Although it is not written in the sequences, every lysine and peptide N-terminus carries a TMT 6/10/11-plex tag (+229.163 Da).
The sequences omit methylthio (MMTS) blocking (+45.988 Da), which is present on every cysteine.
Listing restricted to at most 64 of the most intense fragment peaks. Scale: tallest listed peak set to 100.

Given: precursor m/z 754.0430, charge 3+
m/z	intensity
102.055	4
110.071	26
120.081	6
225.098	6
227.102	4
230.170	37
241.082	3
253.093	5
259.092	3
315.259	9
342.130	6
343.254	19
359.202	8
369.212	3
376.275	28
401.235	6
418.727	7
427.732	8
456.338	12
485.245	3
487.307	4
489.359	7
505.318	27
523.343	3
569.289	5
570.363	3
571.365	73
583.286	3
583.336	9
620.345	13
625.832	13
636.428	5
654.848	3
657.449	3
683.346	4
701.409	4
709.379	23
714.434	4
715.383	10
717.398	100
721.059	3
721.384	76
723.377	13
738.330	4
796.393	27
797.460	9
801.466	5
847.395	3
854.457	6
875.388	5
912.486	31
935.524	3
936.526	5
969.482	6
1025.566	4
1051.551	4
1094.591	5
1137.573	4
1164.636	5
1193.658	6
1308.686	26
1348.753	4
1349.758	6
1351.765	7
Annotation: 376.28 is y1 +K, 505.32 is y2 +E, 620.35 is y3 +D, 717.40 is y4 +P, 359.20 is y4 2+, 854.46 is y5 +H, 427.73 is y5 2+, 969.48 is y6 +D, 485.25 is y6 2+, 343.25 is b1 +L, 456.34 is b2 +L, 571.37 is b3 +D, 797.46 is b5 +PE, 912.49 is b6 +D, 1025.57 is b7 +I, 487.31 is y2-H2O, 418.73 is y5-H2O 2+, 1137.57 is y8-H3PO4, 569.29 is y8-H3PO4 2+, 625.83 is y9-H3PO4 2+, 683.35 is y10-H3PO4 2+, 796.39 is y12-H3PO4 2+, 1094.59 is b8-H3PO4, 1193.66 is b9-H3PO4, 1308.69 is b10-H3PO4, 723.38 is b11-H3PO4 2+, 315.26 is a1, 721.38 is precursor-H3PO4 3+, 225.10 is int(DH-CO), 227.10 is int(PE), 253.09 is int(DH), 342.13 is int(DPE), 102.06 is immonium E, 110.07 is immonium H, 230.17 is tag ion
Putative peptide: LLDPEDIS[+79.9663]VDHPDEK
Assignment confidence: 0.99
Chemical formula: C90[13C]8H157N20[15N]2O36P | Bonds covered: 12 of 14 | Source protein: Spectrin beta chain, non-erythrocytic 1 (Sptbn1, Q62261) | Taxon: Mus musculus | Neutral mass: 2259.107 Da | Residues whose order the peaks leave open: P4-E5, S8-V9

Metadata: The analysed material came from Mus musculus. Sample details: strain: C57BL/6J; material: quadriceps muscle; extract: TiO2 phosphopeptide enrichment (acetyl-lysine flow-through); sex: female; mixed groups: young, aged, aged + Corylin, pooled reference. enzyme=trypsin. What were the spectra measured on? Orbitrap Fusion Lumos.